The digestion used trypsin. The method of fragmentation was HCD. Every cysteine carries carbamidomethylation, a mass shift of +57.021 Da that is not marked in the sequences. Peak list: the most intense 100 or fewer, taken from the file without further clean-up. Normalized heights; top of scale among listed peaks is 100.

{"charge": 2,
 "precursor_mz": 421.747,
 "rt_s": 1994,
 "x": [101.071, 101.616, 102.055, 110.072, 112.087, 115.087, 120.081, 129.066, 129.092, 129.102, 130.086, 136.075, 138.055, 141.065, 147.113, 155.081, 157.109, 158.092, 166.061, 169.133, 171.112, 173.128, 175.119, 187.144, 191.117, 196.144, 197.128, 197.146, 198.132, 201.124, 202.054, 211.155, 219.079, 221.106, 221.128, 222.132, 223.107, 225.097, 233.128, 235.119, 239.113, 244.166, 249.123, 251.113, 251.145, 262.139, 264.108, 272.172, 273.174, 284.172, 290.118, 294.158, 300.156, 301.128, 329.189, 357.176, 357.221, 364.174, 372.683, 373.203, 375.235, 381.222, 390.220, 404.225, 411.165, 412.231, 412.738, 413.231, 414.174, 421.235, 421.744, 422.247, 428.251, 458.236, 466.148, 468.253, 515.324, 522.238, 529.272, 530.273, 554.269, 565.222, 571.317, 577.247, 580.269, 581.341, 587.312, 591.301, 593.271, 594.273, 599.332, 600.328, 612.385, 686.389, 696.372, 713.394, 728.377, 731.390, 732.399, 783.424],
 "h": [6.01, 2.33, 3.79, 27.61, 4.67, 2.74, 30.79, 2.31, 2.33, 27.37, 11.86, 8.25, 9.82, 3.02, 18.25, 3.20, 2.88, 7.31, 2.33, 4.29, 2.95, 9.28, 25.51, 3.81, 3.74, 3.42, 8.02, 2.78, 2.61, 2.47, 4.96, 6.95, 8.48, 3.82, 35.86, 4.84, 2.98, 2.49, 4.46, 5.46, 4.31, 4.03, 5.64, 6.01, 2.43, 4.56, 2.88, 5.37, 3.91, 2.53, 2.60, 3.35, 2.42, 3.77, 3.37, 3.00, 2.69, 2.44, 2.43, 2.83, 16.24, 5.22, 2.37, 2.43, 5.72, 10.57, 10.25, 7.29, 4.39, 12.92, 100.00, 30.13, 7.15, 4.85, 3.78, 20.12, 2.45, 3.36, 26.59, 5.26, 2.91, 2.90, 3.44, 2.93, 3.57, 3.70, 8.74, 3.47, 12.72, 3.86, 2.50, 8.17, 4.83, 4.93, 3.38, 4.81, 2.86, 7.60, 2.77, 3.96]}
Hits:
1. RVPDLSR (prob. 0.95)
Mods: none; Explained intensity: 30%; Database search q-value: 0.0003; Order not shown by the fragments: P3-D4
Annotation: imm R-NH3 (112.087) | y1-H2O (157.109) | y1-NH3 (158.092) | y1 (175.119) | y5++ (294.158) | y3-H2O (357.221) | y3 (375.235) | precursor++ (421.744) | precursor++ isotope (422.247) | b4 (468.253) | b5 (581.341) | y5 (587.312) | y6 (686.389)